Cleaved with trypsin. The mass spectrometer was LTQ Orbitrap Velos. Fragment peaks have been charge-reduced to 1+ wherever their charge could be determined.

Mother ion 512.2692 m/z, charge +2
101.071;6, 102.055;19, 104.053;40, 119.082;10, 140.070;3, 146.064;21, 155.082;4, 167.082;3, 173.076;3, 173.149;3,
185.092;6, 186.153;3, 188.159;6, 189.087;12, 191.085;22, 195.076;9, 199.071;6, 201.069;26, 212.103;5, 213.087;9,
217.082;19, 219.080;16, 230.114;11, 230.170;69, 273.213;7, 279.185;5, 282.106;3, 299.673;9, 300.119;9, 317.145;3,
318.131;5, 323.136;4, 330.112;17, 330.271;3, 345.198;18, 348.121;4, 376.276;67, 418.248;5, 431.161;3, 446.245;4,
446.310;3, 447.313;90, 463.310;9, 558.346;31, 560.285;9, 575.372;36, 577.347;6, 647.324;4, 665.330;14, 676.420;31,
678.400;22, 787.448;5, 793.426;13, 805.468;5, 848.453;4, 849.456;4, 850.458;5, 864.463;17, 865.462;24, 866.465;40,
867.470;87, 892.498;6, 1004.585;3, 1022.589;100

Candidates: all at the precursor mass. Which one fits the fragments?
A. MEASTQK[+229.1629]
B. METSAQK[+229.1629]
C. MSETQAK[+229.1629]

Option C, MSETQAK[+229.1629]. The number of matched b and y ions is 2 for A, 3 for B and 8 for C.

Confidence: near certain
What each peak is: y2 447.31 | whole tag 230.17 | y1 376.28 | Imm-M 104.05 | y3 575.37 | y3-17 558.35 | y4 676.42 | b2-18 201.07 | a2 191.09 | Imm-E 102.06 | b3-18 330.11 | b2 219.08 | internal-SET-18 300.12 | Imm-Q 101.07 | y6 892.50 | y5 805.47 | internal-SET 318.13 | y5-18 787.45 | b3 348.12 | b4-18 431.16